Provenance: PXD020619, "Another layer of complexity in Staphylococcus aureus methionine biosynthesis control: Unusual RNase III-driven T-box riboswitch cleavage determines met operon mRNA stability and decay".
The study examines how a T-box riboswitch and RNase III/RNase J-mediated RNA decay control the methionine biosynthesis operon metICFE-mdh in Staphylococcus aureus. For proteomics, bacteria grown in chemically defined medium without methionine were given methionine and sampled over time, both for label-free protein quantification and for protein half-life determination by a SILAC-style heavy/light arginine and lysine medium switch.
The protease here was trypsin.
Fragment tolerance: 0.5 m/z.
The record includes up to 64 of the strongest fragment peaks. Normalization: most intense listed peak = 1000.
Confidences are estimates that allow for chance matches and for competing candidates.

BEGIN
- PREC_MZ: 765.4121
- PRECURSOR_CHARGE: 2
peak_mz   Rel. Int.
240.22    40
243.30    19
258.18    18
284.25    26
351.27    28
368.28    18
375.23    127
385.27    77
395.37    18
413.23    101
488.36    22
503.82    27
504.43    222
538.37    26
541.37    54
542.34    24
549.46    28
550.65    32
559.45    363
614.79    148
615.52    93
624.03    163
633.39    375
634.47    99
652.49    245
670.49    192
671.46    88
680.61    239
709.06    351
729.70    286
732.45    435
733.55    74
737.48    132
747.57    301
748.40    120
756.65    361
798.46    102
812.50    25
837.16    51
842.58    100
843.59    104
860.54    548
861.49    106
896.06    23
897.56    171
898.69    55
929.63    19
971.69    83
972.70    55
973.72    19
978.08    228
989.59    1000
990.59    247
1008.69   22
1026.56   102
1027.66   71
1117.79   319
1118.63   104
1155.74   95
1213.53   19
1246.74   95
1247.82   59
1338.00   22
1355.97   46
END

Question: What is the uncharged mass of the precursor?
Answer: The expression (m/z − 1.00728) × 2 evaluates to 1528.810 Da.

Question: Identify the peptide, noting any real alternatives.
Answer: LGLEKEQVEESIR
Match confidence: confident, 99%

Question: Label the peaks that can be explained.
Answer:
284.25 → b(3)
375.23 → y(3)
385.27 → a(4)
395.37 → b(4)-H2O
413.23 → b(4)
504.43 → y(4)
541.37 → b(5)
542.34 → b(5) 13C
559.45 → y(9)(2+)
624.03 → y(10)(2+)
633.39 → y(5)
634.47 → y(5) 13C
652.49 → b(6)-H2O
670.49 → b(6)
671.46 → b(6) 13C
680.61 → y(11)(2+)
709.06 → y(12)(2+)
732.45 → y(6)
733.55 → y(6) 13C
756.65 → precursor-H2O(2+)
798.46 → b(7)
842.58 → y(7)-H2O
843.59 → y(7)-NH3
860.54 → y(7)
861.49 → y(7) 13C
897.56 → b(8)
898.69 → b(8) 13C
989.59 → y(8)
990.59 → y(8) 13C
1008.69 → b(9)-H2O
1026.56 → b(9)
1027.66 → b(9) 13C
1117.79 → y(9)
1118.63 → y(9) 13C
1155.74 → b(10)
1246.74 → y(10)
1247.82 → y(10) 13C
1355.97 → b(12)

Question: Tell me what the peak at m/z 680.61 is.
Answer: m/z 680.61 is identified as y(11)(2+), representing the last 11 residues (LEKEQVEESIR), charge 2+.

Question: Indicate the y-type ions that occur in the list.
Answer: y3, y4, y5, y6, y7, y8, y9, y10, y11 and y12.

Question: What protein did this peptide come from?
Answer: Pyrroline-5-carboxylate reductase (proC, Q99TZ0), residues 192 to 204.